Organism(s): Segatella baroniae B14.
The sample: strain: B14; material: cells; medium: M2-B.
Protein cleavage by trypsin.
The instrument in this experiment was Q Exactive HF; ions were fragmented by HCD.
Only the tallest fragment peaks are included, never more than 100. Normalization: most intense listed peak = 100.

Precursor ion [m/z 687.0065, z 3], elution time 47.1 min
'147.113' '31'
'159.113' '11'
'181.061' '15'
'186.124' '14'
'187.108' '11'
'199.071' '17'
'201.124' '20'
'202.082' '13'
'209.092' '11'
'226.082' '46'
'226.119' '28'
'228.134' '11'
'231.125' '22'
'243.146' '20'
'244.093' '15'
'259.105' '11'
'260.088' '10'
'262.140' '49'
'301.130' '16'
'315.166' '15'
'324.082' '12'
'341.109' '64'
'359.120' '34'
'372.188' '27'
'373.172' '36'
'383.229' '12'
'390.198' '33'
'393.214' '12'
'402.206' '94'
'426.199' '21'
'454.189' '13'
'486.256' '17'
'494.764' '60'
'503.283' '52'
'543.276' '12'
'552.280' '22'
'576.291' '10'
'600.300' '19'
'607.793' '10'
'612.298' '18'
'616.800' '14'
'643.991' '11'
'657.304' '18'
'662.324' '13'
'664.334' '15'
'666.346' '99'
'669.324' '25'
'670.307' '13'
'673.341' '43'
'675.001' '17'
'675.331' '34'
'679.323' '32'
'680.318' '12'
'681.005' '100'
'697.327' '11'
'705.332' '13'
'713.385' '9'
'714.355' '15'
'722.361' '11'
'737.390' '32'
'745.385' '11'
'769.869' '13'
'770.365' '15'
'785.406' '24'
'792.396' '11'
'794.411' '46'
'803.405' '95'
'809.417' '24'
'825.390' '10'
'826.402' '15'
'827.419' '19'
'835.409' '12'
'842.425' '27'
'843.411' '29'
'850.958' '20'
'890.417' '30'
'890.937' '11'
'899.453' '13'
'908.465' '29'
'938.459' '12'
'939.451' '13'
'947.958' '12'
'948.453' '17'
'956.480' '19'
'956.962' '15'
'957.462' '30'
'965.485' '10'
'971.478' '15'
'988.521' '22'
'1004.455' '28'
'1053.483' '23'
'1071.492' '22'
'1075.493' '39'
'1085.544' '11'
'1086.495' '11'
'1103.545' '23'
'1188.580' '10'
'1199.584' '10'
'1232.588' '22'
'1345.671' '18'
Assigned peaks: 147.11 y1 | 262.14 y2 | 390.20 y3 | 503.28 y4 | 666.35 y5 | 803.41 y6 | 402.21 y6++ | 988.52 y8 | 494.76 y8++ | 1103.55 y9 | 552.28 y9++ | 1232.59 y10 | 616.80 y10++ | 1345.67 y11 | 673.34 y11++ | 737.39 y12++ | 794.41 y13++ | 850.96 y14++ | 908.47 y15++ | 965.49 y16++ | 643.99 y16+++ | 244.09 b2 | 359.12 b3 | 827.42 b7 | 956.48 b8 | 1071.49 b9 | 835.41 b14++ | 899.45 b15++ | 956.96 b16++ | 372.19 y3-H2O | 373.17 y3-NH3 | 486.26 y4-NH3 | 1085.54 y9-H2O | 543.28 y9-H2O++ | 607.79 y10-H2O++ | 664.33 y11-H2O++ | 226.08 b2-H2O | 341.11 b3-H2O | 454.19 b4-H2O | 809.42 b7-H2O | 938.46 b8-H2O | 939.45 b8-NH3 | 1053.48 b9-H2O | 769.87 b13-H2O++ | 770.37 b13-NH3++ | 826.40 b14-H2O++ | 890.94 b15-NH3++ | 947.96 b16-H2O++ | 948.45 b16-NH3++ | 681.01 precursor-H2O+++ | 186.12 int. GK | 228.13 int. LN | 243.15 int. NK | 301.13 int. HY | 957.46 b16++ iso1
Proposed sequence: ENDLNKLEDGKHYIQDK, probability 99%
Mods: none
Mass error: -2.0 ppm
Backbone bonds with an ion: 15 of 16
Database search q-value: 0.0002
Protein match: Uncharacterized protein (PBR_2624, D8DYX9)
Residues: 28-44
Another precursor seems to contribute: SVIANGQETNWR (2+), giving 187.11 b2 | 576.29 y4 | 705.33 y5 | 890.42 y7 | 1004.46 y8 | 1075.49 y9 | 1188.58 y10